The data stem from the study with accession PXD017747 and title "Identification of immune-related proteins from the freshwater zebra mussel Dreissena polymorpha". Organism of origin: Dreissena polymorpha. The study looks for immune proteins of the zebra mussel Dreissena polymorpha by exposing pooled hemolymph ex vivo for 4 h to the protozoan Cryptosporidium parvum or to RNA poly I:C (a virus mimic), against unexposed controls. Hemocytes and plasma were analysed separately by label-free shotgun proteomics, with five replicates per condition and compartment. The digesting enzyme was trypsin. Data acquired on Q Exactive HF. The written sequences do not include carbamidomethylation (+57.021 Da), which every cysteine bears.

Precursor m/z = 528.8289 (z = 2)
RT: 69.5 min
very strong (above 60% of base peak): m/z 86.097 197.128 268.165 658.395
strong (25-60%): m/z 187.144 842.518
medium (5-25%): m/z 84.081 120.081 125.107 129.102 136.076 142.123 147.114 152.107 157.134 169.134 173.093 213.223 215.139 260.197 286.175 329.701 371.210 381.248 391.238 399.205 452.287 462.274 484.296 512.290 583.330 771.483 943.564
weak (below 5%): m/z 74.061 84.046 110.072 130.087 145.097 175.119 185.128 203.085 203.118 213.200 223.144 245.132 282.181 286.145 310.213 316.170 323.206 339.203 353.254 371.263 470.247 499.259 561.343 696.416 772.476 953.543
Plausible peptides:
1. LTALPVAMLK (confident, 99%)
Modified residues: none; Chemical formula: C49H89N11O12S; Mass error: +1.9 ppm; Explained intensity: 81%; Backbone bonds with an ion: 9 of 9; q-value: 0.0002; Measured neutral mass: 1055.643 Da; Stretches of unproven order: none
Annotated peaks:
74.061,imm T
84.081,imm K-NH3
86.097,imm L/I
129.102,y1-H2O
130.087,y1-NH3
145.097,int. TA-CO
147.114,y1
157.134,int. AL-CO
173.093,int. TA
185.128,int. AL
187.144,a2
197.128,b2-H2O
203.085,int. AM
215.139,b2
245.132,int. ML
260.197,y2
268.165,b3-H2O
282.181,int. ALP
286.175,b3
310.213,int. LPV
316.170,int. AML
329.701,y6++
381.248,b4-H2O
391.238,y3
399.205,int. PVAM
462.274,y4
512.290,int. PVAML
561.343,y5
658.395,y6
771.483,y7
842.518,y8
943.564,y9